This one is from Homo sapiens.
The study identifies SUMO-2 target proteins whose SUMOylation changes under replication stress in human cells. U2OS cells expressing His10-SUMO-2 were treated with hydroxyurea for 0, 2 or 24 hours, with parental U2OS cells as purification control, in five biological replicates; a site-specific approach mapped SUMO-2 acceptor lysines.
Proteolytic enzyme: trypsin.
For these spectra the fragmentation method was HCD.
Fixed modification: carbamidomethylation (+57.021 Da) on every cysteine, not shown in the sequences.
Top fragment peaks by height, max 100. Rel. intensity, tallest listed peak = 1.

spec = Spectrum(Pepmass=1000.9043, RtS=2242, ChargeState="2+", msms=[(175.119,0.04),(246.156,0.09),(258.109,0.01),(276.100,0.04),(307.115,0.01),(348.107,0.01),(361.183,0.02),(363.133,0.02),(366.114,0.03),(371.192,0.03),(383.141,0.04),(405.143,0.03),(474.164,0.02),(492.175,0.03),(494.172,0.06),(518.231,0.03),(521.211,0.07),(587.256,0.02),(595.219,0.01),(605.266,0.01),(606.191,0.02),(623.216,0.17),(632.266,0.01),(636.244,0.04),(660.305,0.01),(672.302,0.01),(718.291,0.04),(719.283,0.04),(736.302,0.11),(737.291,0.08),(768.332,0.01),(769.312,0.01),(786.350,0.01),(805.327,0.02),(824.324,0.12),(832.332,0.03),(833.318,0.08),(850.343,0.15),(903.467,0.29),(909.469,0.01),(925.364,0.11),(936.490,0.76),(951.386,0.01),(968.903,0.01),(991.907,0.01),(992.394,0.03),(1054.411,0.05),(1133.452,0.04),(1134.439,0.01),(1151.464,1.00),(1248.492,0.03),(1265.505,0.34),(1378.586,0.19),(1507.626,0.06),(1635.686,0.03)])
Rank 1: MSM(+15.99)QELNPETSTDCDAR, probability 50% / M(+15.99)SMQELNPETSTDCDAR, probability 45%
Protein match: RecQ-like DNA helicase BLM (BLM, P54132); Species: Homo sapiens
Annotation (top candidate):
175.119	y_1
246.156	y_2
258.109	int. QE
276.100	int. M(+15.99)Q
348.107	b_3-H2O
361.183	y_3
363.133	int. SM(+15.99)Q
366.114	b_3
371.192	int. QEL
405.143	int. M(+15.99)QE
492.175	int. SM(+15.99)QE
494.172	b_4
518.231	int. M(+15.99)QEL
521.211	y_4
595.219	a_5
606.191	b_5-NH3
623.216	b_5
636.244	y_5
672.302	b_6-CH4SO
718.291	b_6-H2O
719.283	b_6-NH3
736.302	b_6
737.291	y_6
786.350	b_7-CH4SO
824.324	y_7
832.332	b_7-H2O
833.318	b_7-NH3
850.343	b_7
925.364	y_8
968.903	p-CH4SO(2+)
991.907	p-H2O(2+)
992.394	p-NH3(2+)
1054.411	y_9
1133.452	y_10-H2O
1134.439	y_10-NH3
1151.464	y_10
1248.492	y_11-NH3
1265.505	y_11
1378.586	y_12
1507.626	y_13
1635.686	y_14